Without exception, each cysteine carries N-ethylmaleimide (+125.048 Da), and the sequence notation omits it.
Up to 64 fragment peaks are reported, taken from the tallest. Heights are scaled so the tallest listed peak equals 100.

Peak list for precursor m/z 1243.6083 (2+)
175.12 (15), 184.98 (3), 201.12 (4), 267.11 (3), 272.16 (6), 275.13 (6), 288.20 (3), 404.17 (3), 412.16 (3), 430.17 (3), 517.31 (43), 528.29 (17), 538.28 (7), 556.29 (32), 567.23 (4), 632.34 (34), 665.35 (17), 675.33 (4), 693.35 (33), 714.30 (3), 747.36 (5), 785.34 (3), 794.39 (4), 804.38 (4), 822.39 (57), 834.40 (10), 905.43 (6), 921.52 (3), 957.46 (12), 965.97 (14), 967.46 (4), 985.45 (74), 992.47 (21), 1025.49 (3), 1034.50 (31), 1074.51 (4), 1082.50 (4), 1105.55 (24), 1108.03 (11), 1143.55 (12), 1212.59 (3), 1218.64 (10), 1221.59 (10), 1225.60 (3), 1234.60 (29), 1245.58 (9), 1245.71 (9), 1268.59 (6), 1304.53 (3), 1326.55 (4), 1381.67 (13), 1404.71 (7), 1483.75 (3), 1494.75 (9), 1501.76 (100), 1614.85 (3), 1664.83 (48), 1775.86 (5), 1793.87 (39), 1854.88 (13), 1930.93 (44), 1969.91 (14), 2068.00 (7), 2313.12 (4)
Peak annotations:
  175.12 y1 +R
  288.20 y2 +I
  517.31 y4 +QT
  632.34 y5 +D
  747.36 y6 +D
  834.40 y7 +S
  905.43 y8 +A
  992.47 y9 +S
  1105.55 y10 +L
  1218.64 y11 +I
  1404.71 y12 +W
  1501.76 y13 +P
  1664.83 y14 +Y
  1793.87 y15 +E
  1930.93 y16 +H
  965.97 y16++
  2068.00 y17 +H
  1034.50 y17++
  1108.03 y18++ +F
  1143.55 y19++ +A
  201.12 b2 +TV
  272.16 b3 +A
  556.29 b5 +FH
  693.35 b6 +H
  822.39 b7 +E
  985.45 b8 +Y
  1082.50 b9 +P
  1268.59 b10 +W
  1381.67 b11 +I
  1494.75 b12 +L
  1854.88 b16
  1969.91 b17 +D
  1483.75 y13-H2O
  1775.86 y15-H2O
  957.46 y16-NH3++
  1025.49 y17-H2O++
  538.28 b5-H2O
  675.33 b6-H2O
  804.38 b7-H2O
  528.29 a5
  665.35 a6
  794.39 a7
  1234.60 p-H2O++
  267.11 int HE
  275.13 int HH
  404.17 int HHE
  412.16 int HEY-H2O
  430.17 int HEY
  567.23 int HHEY
ID: TVAFHHEYPWILSASDDQTIR [almost certain, 99%]
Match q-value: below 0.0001
Protein: Coatomer subunit alpha (alphaCOP, O77285)
Organism: Drosophila melanogaster
Neutral mass: 2485.202 Da
Order taken from the database: T1-V2, Q18-T19

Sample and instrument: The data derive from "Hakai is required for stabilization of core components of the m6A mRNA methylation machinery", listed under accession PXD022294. The sample was sourced from Drosophila melanogaster. Sample conditions: strain: S2R+; material: cells; genotype: control knockdown (lacZ dsRNA). Cleavage enzyme: trypsin. The spectra come from Q Exactive Plus, and fragmentation was by HCD.